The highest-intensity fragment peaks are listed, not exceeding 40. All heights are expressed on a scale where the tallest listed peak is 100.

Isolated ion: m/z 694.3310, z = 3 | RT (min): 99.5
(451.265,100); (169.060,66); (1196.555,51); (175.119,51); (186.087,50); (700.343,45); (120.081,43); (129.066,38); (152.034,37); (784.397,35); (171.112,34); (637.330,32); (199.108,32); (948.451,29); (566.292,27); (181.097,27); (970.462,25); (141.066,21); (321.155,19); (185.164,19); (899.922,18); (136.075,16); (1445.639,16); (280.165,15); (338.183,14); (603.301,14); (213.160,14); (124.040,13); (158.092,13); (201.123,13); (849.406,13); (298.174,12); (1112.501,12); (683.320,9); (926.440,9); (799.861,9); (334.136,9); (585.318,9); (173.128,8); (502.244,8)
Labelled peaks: 175.12 y1 +R, 338.18 y2 +Y, 451.27 y3 +I, 566.29 y4 +D, 637.33 y5 +A, 784.40 y6 +F, 970.46 y8 +GE, 1196.56 y10 +PE, 799.86 y13(2+) +MRD, 849.41 y14(2+) +V, 899.92 y15(2+) +T, 948.45 y16(2+) +P, 186.09 b2 +GQ, 321.16 y2-NH3, 169.06 b2-NH3, 158.09 a2, 171.11 int PT-CO, 173.13 int TV-CO, 181.10 int PT-H2O, 199.11 int PT, 201.12 int TV, 280.17 int PTV-H2O, 298.17 int PTV, 334.14 int GEF, 502.24 int VMRD, 585.32 int PTVMR, 700.34 int PTVMRD, 120.08 imm F, 136.08 imm Y
First choice: GQPTVMRDPEGEFADIYR (confidence 99%)
Molecular formula: C90H137N25O30S | Bond coverage: 12 of 17 | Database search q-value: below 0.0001 | From protein: Iron-sulfur cluster carrier protein (PMI0648, B4ESY7) | Residues: 327-344 | Taxon: Proteus mirabilis | Residues whose order the peaks leave open: G1-Q2, M6-D8, P9-E10, G11-E12

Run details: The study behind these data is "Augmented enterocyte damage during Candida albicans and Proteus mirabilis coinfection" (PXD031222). Organisms in this study: Candida albicans and Proteus mirabilis HI4320. The sample: strain: HI4320; medium: KBM cell culture medium; treatment: none (unconditioned medium); time: 5 h. Digestion of the proteins employed trypsin. Spectra from Q Exactive HF.